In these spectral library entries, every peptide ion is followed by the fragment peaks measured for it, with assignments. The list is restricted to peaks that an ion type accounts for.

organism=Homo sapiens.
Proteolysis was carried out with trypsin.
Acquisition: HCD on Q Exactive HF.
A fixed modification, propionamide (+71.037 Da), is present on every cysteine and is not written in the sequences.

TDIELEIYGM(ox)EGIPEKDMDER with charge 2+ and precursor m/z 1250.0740
[175.119, 10][y1] [243.134, 10][IE internal] [304.162, 47][y2] [330.167, 10][b3] [441.197, 7][b4-H2O] [459.209, 26][b4] [550.229, 16][y4] [572.295, 17][b5]
[665.251, 11][y5] [683.327, 10][b6-H2O] [701.336, 42][b6] [793.350, 11][y6] [814.420, 15][b7] [1019.447, 100][y8] [1189.554, 23][y10] [1318.593, 11][y11]
[1319.595, 12][y11 isotope] [1458.658, 20][y13-CH4SO] [1459.659, 27][y13-CH4SO isotope] [1522.661, 18][y13] [1523.657, 34][y13 isotope] [1621.721, 19][y14-CH4SO] [1685.720, 16][y14]
Match confidence: 99%

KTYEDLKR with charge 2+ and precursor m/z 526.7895
[74.061, 19][immonium T] [84.045, 9][immonium E-H2O] [84.081, 100][immonium K-NH3] [86.097, 34][immonium L/I] [101.108, 10][a1] [102.055, 8][immonium E] [136.076, 11][immonium Y] [175.119, 45][y1]
[416.299, 7][y3] [462.747, 7][y7++] [531.321, 7][y4] [660.369, 9][y5] [823.432, 28][y6] [924.482, 34][y7]
Match confidence: 99%

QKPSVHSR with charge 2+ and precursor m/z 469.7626
[70.066, 10][immonium P] [84.045, 2][immonium Q-NH3] [84.081, 16][immonium K-NH3] [101.071, 4][a1] [110.072, 8][immonium H] [112.087, 2][immonium R-NH3] [175.119, 8][y1] [185.093, 2][PS internal]
[226.154, 4][KP internal] [239.150, 54][b2-H2O] [240.133, 27][b2-NH3] [262.151, 4][y2] [341.686, 22][y6++] [399.212, 7][y3] [405.732, 4][y7++] [460.757, 17][prec-H2O++]
[461.253, 27][prec-NH3++] [498.279, 3][y4] [585.312, 8][y5] [664.355, 3][y6-H2O] [665.343, 4][y6-NH3] [682.363, 100][y6]
Match confidence: 99%